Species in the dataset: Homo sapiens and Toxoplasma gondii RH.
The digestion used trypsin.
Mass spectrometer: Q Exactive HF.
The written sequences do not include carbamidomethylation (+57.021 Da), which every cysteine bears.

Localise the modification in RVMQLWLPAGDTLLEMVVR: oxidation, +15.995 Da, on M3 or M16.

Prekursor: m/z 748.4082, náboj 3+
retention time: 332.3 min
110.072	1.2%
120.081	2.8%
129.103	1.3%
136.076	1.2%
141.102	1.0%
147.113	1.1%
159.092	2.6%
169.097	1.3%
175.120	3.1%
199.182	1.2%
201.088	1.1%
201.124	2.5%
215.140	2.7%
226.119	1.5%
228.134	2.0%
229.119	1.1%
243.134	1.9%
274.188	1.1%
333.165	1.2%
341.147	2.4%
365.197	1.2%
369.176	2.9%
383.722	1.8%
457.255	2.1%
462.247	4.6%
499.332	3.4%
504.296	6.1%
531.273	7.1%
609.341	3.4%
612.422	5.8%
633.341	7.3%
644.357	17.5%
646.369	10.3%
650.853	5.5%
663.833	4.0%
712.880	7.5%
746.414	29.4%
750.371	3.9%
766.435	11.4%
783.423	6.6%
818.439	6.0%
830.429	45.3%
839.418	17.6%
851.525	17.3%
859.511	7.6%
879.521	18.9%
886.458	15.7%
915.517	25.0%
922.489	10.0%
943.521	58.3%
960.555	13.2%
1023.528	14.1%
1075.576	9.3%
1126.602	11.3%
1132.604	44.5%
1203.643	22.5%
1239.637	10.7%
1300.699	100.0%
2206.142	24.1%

It sits on M3: RVM[Oxidation]QLWLPAGDTLLEMVVR. A fit to b6 at 830.429, b7 at 943.521 and y12 at 1300.699 is obtained with M3 and not with M16.

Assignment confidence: 0.99
Peak annotations:
141.102: int(PA-CO)
159.092: Imm-W
169.097: int(PA)
175.120: y1
215.140: int(TL)
226.119: int(PAG)
243.134: int(LE)
274.188: y2
341.147: int(PAGD)
504.296: y4
531.273: b4
633.341: y5
644.357: b5
650.853: y12^2
766.435: b6-CH4SO
830.429: b6
859.511: y7
879.521: b7-CH4SO
943.521: b7
960.555: y8
1075.576: y9
1132.604: y10
1203.643: y11
1300.699: y12
Probably co-isolated: VHGAPPPSAEEEENLRPLVPAEAILETLHPFVQR, charge 5, m/z 749.40; its peaks: b4 365.197, b5 462.247, y5 646.369, y6 783.423, y9 1126.602